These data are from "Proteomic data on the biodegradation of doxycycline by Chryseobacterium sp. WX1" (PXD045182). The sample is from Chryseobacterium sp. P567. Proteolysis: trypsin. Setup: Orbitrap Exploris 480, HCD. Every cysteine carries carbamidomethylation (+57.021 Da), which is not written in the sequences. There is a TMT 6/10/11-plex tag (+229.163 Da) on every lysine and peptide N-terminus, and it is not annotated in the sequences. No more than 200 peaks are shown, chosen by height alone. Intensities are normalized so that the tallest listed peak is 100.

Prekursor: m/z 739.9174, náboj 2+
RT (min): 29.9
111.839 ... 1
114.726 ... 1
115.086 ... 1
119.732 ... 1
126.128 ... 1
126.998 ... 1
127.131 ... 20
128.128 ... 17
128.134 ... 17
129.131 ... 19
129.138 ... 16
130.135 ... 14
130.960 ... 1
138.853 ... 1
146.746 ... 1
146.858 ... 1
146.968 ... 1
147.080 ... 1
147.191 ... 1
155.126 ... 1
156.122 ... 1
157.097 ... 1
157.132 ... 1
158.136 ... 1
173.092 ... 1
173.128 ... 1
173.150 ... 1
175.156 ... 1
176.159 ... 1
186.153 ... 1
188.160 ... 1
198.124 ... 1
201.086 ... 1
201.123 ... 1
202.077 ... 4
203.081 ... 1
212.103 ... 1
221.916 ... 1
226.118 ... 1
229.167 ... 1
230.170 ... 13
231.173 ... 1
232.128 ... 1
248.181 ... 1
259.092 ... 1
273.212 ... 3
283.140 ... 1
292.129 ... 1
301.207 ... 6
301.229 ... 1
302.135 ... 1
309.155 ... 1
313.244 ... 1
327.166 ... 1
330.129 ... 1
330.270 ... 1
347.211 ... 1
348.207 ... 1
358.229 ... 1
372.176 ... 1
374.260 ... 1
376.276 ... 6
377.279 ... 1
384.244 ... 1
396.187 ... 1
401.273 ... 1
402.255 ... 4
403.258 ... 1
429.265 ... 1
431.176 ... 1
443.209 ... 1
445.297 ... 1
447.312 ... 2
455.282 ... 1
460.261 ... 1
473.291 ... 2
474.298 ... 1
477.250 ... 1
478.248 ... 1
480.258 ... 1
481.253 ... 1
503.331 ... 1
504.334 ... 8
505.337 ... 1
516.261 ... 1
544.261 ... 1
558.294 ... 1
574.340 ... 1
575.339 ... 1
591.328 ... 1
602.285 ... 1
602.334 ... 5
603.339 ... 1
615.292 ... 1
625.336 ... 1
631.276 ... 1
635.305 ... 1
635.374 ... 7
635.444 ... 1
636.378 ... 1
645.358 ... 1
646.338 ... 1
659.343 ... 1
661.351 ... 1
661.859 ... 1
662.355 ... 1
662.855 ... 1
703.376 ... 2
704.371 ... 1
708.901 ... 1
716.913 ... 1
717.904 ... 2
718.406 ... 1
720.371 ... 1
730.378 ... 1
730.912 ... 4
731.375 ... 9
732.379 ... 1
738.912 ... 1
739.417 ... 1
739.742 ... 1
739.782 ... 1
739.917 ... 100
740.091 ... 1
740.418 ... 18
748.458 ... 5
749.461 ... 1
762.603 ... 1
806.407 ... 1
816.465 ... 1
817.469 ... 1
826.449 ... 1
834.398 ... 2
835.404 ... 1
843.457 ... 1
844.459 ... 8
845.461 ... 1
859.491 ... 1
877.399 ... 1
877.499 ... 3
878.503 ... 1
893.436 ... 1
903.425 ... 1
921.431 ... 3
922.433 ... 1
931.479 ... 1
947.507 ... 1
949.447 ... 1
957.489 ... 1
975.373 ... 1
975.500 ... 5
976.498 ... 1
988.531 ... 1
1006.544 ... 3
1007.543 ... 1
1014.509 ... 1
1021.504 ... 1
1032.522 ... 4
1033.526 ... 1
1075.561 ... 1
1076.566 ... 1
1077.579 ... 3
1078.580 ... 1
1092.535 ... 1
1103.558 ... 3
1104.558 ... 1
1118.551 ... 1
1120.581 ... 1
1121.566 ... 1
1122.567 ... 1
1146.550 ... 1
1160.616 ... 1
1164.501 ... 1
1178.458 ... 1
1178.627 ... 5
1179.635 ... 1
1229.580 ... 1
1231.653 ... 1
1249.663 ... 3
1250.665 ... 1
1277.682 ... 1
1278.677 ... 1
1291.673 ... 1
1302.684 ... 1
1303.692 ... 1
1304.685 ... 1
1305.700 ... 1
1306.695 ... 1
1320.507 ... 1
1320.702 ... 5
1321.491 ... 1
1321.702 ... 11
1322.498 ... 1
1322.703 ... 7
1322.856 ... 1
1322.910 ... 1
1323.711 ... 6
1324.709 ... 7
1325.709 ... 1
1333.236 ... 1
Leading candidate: ATAEELMGAK
Confidence: likely, 70%
Other possibilities: ATAEEIMGAK - long shot, 30%
Measured neutral mass: 1477.820 Da
Peak labels (first sequence): 126.128 -> tag reporter | 127.131 -> tag reporter | 128.128 -> tag reporter | 128.134 -> tag reporter | 129.131 -> tag reporter | 129.138 -> tag reporter | 130.135 -> tag reporter | 173.092 -> int. TA | 201.086 -> int. AE | 230.170 -> cleaved tag | 231.173 -> cleaved tag M+1 | 259.092 -> int. EE | 273.212 -> a1 | 301.207 -> b1 | 302.135 -> int. TAE | 330.129 -> int. AEE | 372.176 -> int. EEL | 374.260 -> a2 | 376.276 -> y1 | 377.279 -> y1 M+1 | 384.244 -> b2-H2O | 402.255 -> b2 | 403.258 -> b2 M+1 | 431.176 -> int. TAEE | 445.297 -> a3 | 447.312 -> y2 | 455.282 -> b3-H2O | 473.291 -> b3 | 474.298 -> b3 M+1 | 504.334 -> y3 | 505.337 -> y3 M+1 | 574.340 -> a4 | 575.339 -> a4 M+1 | 602.334 -> b4 | 603.339 -> b4 M+1 | 635.374 -> y4 | 636.378 -> y4 M+1 | 703.376 -> a5 | 730.912 -> parent-H2O²⁺ | 731.375 -> b5 | 732.379 -> b5 M+1 | 739.917 -> parent²⁺ | 740.418 -> parent²⁺ M+1 | 748.458 -> y5 | 749.461 -> y5 M+1 | 816.465 -> a6 | 817.469 -> a6 M+1 | 826.449 -> b6-H2O | 844.459 -> b6 | 845.461 -> b6 M+1 | 859.491 -> y6-H2O | 877.499 -> y6 | 878.503 -> y6 M+1 | 947.507 -> a7 | 957.489 -> b7-H2O | 975.500 -> b7 | 976.498 -> b7 M+1 | 988.531 -> y7-H2O | 1006.544 -> y7 | 1007.543 -> y7 M+1 | 1014.509 -> b8-H2O | 1032.522 -> b8 | 1033.526 -> b8 M+1 | 1075.561 -> a9 | 1076.566 -> a9 M+1 | 1077.579 -> y8 | 1078.580 -> y8 M+1 | 1103.558 -> b9 | 1104.558 -> b9 M+1 | 1160.616 -> y9-H2O | 1178.627 -> y9 | 1179.635 -> y9 M+1